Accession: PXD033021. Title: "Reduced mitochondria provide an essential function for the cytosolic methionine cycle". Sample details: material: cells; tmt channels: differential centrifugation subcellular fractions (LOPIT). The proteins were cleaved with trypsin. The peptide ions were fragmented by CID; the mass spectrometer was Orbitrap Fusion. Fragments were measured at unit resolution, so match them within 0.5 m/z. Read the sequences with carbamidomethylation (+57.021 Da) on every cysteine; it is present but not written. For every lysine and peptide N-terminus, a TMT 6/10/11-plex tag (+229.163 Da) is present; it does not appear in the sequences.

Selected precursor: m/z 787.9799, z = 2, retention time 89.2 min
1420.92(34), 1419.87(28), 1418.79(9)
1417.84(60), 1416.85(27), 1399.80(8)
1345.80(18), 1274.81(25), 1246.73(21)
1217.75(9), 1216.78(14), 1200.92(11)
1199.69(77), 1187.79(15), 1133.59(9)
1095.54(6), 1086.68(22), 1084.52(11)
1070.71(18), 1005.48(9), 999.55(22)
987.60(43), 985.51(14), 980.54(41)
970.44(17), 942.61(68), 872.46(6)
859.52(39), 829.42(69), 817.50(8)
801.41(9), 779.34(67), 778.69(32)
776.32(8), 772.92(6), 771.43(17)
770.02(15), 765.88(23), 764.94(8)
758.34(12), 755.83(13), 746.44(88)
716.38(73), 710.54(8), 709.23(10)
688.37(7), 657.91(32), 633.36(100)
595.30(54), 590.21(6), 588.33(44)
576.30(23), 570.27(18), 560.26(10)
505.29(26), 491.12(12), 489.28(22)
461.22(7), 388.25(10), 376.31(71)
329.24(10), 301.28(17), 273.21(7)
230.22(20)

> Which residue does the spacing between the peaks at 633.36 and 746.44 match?
Measured gap 113.08 versus residue mass 113.08: a match to leucine or isoleucine (L/I).

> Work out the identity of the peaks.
{"376.31": "y1", "505.29": "y2", "576.30": "y3", "633.36": "y4", "746.44": "y5", "859.52": "y6", "987.60": "y7", "1086.68": "y8", "1187.79": "y9", "1274.81": "y10", "301.28": "b1", "388.25": "b2", "489.28": "b3", "588.33": "b4", "716.38": "b5", "829.42": "b6", "942.61": "b7", "999.55": "b8", "1070.71": "b9", "1199.69": "b10", "570.27": "b4-H2O", "273.21": "a1", "461.22": "a3", "560.26": "a4", "688.37": "a5", "779.34": "precursor-H2O²⁺"}

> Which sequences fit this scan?
ASTVQILGAEK
Certainty: very strong

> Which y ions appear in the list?
y1, y2, y3, y4, y5, y6, y7, y8, y9 and y10.

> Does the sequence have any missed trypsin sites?
None present.

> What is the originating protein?
Nucleolar protein 56 (PAPYR_10545, A0ABQ8UBD6), residues 1138 to 1148 (shared; other genes: 1).

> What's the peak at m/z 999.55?
The peak at m/z 999.55 is the ion b8, which here means the first 8 residues (ASTVQILG), charge 1+.